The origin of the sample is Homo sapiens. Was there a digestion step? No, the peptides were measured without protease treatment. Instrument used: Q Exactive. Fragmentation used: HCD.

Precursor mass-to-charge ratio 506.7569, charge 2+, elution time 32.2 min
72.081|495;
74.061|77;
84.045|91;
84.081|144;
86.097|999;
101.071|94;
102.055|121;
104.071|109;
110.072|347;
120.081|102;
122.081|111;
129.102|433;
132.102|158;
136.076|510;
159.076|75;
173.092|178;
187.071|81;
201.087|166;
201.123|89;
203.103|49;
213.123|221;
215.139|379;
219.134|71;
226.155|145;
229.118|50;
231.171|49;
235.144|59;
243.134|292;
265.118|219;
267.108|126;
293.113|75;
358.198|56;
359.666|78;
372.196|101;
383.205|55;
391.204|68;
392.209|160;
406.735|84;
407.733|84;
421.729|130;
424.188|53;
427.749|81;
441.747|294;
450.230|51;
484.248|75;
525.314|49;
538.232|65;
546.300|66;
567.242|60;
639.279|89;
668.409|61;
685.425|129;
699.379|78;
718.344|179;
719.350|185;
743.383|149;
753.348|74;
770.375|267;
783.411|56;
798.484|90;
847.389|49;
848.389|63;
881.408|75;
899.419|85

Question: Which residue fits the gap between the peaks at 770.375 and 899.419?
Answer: That is a gap of 129.044, so it matches glutamate (E) (residue mass 129.043).

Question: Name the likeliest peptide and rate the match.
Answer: IETGQHNTL
Probability: 99%

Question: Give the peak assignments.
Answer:
86.10	immonium L/I
215.14	a2
110.07	immonium H
243.13	b2
770.38	y7
132.10	y1
102.06	immonium E
101.07	immonium Q
84.05	immonium E-H2O
899.42	y8
74.06	immonium T
484.25	y4
881.41	b8
753.35	y7-NH3